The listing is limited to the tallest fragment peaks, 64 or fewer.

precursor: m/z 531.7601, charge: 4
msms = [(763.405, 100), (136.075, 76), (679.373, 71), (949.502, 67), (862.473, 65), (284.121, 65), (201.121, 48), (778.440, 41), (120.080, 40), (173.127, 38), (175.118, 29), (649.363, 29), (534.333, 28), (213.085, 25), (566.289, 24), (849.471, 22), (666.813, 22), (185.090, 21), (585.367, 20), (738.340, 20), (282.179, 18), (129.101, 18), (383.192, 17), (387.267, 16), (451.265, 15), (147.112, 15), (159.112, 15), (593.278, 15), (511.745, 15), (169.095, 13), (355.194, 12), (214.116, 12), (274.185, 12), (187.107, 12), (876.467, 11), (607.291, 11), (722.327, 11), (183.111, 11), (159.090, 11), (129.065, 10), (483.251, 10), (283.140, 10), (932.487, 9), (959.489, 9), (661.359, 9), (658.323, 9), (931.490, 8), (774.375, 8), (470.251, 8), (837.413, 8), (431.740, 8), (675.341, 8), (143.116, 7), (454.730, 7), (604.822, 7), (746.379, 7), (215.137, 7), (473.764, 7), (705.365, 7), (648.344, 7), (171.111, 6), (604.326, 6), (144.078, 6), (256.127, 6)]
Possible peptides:
* AGTVTAYQFYNAVMHSHAR [confident]
Modified residues: none
Formula: C94H138N28O27S
Monoisotopic mass: 2123.0007 Da
Precursor mass error: +5.0 ppm
Bond coverage: 9 of 18
Neutral mass: 2123.011 Da
Fragment ions: 120.080 = imm(F); 129.065 = b2; 136.075 = imm(Y); 175.118 = y1; 454.730 = y8++; 470.251 = y4; 483.251 = b6-H2O; 511.745 = y9++; 593.278 = y10++; 666.813 = y11++; 722.327 = y12-NH3++; 738.340 = y6; 774.375 = b8-H2O; 837.413 = y7

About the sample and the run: Digest: trypsin. Which instrument and fragmentation? Orbitrap Exploris 480 and HCD.